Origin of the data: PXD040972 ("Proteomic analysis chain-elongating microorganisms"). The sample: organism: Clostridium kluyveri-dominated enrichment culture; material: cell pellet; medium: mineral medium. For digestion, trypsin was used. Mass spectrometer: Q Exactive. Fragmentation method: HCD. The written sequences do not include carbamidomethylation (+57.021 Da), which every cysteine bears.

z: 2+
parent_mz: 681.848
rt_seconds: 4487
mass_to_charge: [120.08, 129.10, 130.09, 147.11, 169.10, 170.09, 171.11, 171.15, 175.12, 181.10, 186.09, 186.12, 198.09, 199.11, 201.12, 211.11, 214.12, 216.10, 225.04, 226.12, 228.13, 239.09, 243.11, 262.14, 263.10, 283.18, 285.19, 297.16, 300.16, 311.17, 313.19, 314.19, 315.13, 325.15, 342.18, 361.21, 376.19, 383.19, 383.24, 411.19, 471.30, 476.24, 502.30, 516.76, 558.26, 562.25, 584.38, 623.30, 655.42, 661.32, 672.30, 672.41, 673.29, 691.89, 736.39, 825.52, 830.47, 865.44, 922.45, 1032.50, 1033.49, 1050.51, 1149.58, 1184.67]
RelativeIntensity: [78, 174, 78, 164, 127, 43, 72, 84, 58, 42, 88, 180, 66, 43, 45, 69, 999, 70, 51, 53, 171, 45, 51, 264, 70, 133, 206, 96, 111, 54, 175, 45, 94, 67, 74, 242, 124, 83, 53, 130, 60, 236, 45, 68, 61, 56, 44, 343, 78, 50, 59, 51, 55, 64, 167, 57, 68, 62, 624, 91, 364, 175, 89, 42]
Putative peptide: GGVVQGEIFDVDK, 99%
PTMs: none; Formula: C60H95N15O21; Intensity explained: 69%; Observed mass: 1361.681 Da
Labelled peaks:
mz,ion
147.11,y1
262.14,y2
361.21,y3
476.24,y4
623.30,y5
736.39,y6
865.44,y7
922.45,y8
1050.51,y9
1149.58,y10
214.12,b3
313.19,b4
129.10,y1-H2O
130.09,y1-NH3
1032.50,y9-H2O
1033.49,y9-NH3
516.76,y9-H2O 2+
186.12,a3
285.19,a4
186.09,int(QG)
228.13,int(VQ)
263.10,int(FD)
300.16,int(GEI)
315.13,int(QGE)
376.19,int(IFD)
120.08,Imm-F